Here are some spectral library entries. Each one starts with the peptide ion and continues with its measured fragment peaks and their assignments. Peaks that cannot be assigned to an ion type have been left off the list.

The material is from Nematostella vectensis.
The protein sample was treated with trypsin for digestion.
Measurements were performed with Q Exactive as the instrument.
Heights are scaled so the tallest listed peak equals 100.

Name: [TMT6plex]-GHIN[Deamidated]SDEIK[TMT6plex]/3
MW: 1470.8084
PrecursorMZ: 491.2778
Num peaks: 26
102.055 4 E immonium
110.071 13 H immonium
175.071 4 int. N[Deamidated]S-CO
185.055 3 int. N[Deamidated]S-H2O
203.065 7 int. N[Deamidated]S
217.081 3 int. DE-CO
230.169 26 whole tag
245.075 4 int. DE
287.190 11 b1
300.081 4 int. N[Deamidated]SD-H2O
318.091 4 int. N[Deamidated]SD
376.275 57 y1
396.254 45 a2
424.248 100 b2
489.357 26 y2
509.337 9 a3
537.332 14 b3
600.390 6 y3-H2O
618.399 13 y3
652.358 39 b4
733.425 10 y4
739.390 6 b5
820.457 16 y5
836.405 8 b6-H2O
854.417 17 b6
935.483 7 y6
Confidence: 99%

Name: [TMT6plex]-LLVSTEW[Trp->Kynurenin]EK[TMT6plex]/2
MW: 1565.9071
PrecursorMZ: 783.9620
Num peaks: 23
230.170 100 whole tag
315.258 22 a1
343.253 55 b1
376.275 32 y1
428.343 7 a2
456.337 48 b2
505.317 11 y2
527.410 5 a3
555.405 30 b3
642.437 11 b4
678.365 9 y3-NH3
695.391 19 y3
725.477 3 b5-H2O
743.485 7 b5
774.954 9 precursor-H2O 2+
824.433 9 y4
872.525 9 b6
925.480 10 y5
1012.513 36 y6
1062.599 7 b7
1111.581 21 y7
1191.644 9 b8
1224.665 23 y8
Confidence: 90%

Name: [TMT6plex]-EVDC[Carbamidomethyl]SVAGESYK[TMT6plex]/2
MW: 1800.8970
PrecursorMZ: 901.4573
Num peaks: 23
230.169 100 whole tag
331.216 19 a1
359.211 48 b1
376.274 37 y1
458.278 18 b2
539.336 15 y2
573.305 56 b3
626.368 30 y3
733.336 11 b4
812.431 28 y5
820.362 23 b5
883.467 31 y6
891.436 8 a6
919.434 20 b6
982.530 8 y7
990.470 19 b7
1047.491 9 b8
1069.565 10 y8
1176.534 18 b9
1229.598 30 y9
1263.567 8 b10
1344.621 13 y10
1443.691 11 y11
Confidence: 99%